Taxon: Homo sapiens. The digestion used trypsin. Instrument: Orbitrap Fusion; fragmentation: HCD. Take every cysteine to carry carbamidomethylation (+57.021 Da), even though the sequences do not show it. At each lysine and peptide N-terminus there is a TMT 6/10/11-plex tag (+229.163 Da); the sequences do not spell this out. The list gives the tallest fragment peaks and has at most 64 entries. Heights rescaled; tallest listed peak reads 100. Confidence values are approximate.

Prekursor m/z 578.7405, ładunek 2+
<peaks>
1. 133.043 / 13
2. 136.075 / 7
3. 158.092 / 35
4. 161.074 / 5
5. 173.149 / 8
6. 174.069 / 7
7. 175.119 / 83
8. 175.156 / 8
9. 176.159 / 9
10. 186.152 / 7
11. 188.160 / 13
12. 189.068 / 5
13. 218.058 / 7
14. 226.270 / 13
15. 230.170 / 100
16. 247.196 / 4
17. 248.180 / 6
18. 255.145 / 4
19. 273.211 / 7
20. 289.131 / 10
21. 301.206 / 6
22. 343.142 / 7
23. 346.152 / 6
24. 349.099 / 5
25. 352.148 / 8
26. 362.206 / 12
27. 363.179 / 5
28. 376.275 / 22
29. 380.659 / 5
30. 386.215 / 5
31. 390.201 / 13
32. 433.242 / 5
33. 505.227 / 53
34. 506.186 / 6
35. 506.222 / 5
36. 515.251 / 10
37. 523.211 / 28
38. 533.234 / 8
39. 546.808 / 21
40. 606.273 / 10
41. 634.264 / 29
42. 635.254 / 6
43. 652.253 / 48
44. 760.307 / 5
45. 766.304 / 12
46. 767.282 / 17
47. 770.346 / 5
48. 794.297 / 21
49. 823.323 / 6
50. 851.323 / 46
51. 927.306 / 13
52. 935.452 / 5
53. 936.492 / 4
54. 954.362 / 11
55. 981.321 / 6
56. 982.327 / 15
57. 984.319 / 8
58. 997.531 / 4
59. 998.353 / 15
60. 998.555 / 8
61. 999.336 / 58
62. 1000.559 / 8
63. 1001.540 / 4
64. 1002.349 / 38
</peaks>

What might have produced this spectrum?
CDECGMR
Confidence in the match: secure, 99%

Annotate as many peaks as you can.
y1+ (175.12) | y3+ (363.18) | y4+ (523.21) | y5+ (652.25) | y6+ (767.28) | b1+ (390.20) | b2+ (505.23) | b3+ (634.26) | b4+ (794.30) | b5+ (851.32) | y1-NH3+ (158.09) | y2-NH3+ (289.13) | y3-NH3+ (346.15) | y4-NH3+ (506.19) | a1+ (362.21) | a3+ (606.27) | a4+ (766.30) | a5+ (823.32) | internal GM-CO (161.07) | internal GM (189.07) | internal CG (218.06) | internal CGM (349.10) | imm(C(cam)) (133.04) | intact tag (230.17)

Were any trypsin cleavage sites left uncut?
None.